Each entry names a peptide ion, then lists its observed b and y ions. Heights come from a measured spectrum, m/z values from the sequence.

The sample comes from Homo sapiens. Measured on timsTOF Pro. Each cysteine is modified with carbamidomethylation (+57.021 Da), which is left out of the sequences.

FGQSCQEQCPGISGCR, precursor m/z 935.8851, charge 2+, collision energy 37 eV
333.156 76 b3
335.150 66 y2
392.171 54 y3
479.203 71 y4
649.309 100 y6
708.277 38 b6
746.361 48 y7
837.320 66 b7
906.392 78 y8
965.378 78 b8
1034.451 23 y9
1125.409 38 b9
1163.493 45 y10
1291.552 98 y11
1392.567 49 b12
1451.582 10 y12
1479.599 11 b13
1538.615 20 y13

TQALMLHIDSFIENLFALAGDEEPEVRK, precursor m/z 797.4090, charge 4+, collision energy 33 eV
301.151 58 b3
628.378 94 y5
657.338 20 y12 2+
658.359 81 b6
730.873 44 y13 2+
795.418 60 b7
844.436 87 y15 2+
886.463 47 y7
908.957 65 y16 2+
965.499 39 y17 2+
1023.529 56 b9
1029.540 100 b18 2+
1058.511 47 y9
1129.548 10 y10
1257.630 43 b11
1313.670 45 y12
1321.677 38 y23 2+

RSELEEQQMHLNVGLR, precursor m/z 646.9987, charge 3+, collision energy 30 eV
244.140 60 b2
345.224 39 y3
373.183 72 b3
404.743 66 y7 2+
470.263 64 y8 2+
486.267 46 b4
500.738 71 b8 2+
534.293 80 y9 2+
558.336 83 y5
566.259 14 b9 2+
598.322 23 y10 2+
615.310 48 b5
634.788 100 b10 2+
671.420 91 y6
744.352 59 b6
748.352 14 b12 2+
797.886 26 b13 2+
808.479 83 y7
826.396 51 b14 2+
872.411 25 b7
882.939 30 b15 2+
939.519 30 y8
1000.469 24 b8
1067.578 44 y9
1131.510 85 b9
1195.636 24 y10
1324.679 54 y11

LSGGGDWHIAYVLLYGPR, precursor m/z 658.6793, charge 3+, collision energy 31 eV
329.193 52 y3
492.257 12 y4
497.741 40 b10 2+
579.272 100 b11 2+
605.341 73 y5
718.425 90 y6
744.412 67 y12 2+
810.353 58 b8
817.493 58 y7
823.422 14 b15 2+
830.436 59 y14 2+
887.457 72 y16 2+
930.973 53 y17 2+
980.556 11 y8
994.474 56 b10
1051.594 12 y9
1164.678 23 y10
1256.606 26 b12
1369.690 11 b13

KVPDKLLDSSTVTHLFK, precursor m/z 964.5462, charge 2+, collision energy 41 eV
407.265 36 y3
440.250 17 b4
568.345 61 b5
645.372 100 y5
794.513 31 b7
909.540 47 b8
932.520 93 y8
1019.552 36 y9
1134.579 69 y10
1247.663 58 y11
1360.747 75 y12
1488.842 34 y13

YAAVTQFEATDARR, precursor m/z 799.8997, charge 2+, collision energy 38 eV
235.108 100 b2
306.145 57 b3
331.220 58 y2
402.257 25 y3
405.213 63 b4
506.261 38 b5
634.320 9 b6
689.369 9 y6
781.388 37 b7
910.430 67 b8
965.480 64 y8
981.468 47 b9
1082.515 9 b10
1194.586 60 y10
1197.542 39 b11

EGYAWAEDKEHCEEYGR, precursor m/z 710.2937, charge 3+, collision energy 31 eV
350.135 47 b3
395.204 84 y3
407.163 50 y6 2+
421.172 52 b4
475.693 81 y7 2+
524.246 84 y4
590.251 34 b10 2+
604.262 52 y9 2+
607.251 64 b5
653.289 23 y5
658.781 100 b11 2+
661.775 82 y10 2+
678.288 44 b6
726.296 62 y11 2+
738.796 64 b12 2+
761.815 72 y12 2+
813.320 50 y6
854.855 83 y13 2+
890.373 76 y14 2+
922.358 18 b8
950.378 44 y7
971.905 60 y15 2+
1000.416 36 y16 2+
1079.421 23 y8
1179.495 48 b10
1451.586 36 y11

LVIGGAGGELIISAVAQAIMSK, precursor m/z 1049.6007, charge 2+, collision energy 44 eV
440.287 22 b5
511.324 100 b6
549.307 80 y5
677.365 41 y6
754.409 56 b9
847.471 11 y8
867.493 54 b10
980.578 48 b11
1118.624 9 y11
1231.708 68 y12
1344.792 22 y13
1587.877 9 y16

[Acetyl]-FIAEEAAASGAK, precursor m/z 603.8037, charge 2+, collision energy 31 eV
374.207 46 b3
433.241 84 y5
503.250 49 b4
704.357 29 y8
833.400 40 y9
1060.495 100 b11

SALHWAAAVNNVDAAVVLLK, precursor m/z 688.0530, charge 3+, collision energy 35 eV
272.160 16 b3
373.281 87 y3
409.219 38 b4
472.349 62 y4
511.264 37 b10 2+
568.286 57 b11 2+
571.418 100 y5
595.299 46 b5
617.820 69 b12 2+
642.455 60 y6
666.336 38 b6
713.492 26 y7
737.373 29 b7
808.410 29 b8
828.519 90 y8
927.587 29 y9
1021.521 28 b10
1041.630 31 y10
1135.564 56 b11

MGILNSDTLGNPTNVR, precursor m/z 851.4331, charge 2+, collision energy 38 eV
302.153 87 b3
388.230 55 y3
415.237 87 b4
586.331 100 y5
616.312 84 b6
700.374 63 y6
757.395 31 y7
870.479 31 y8
1173.586 16 y11
1213.588 15 b12
1287.629 18 y12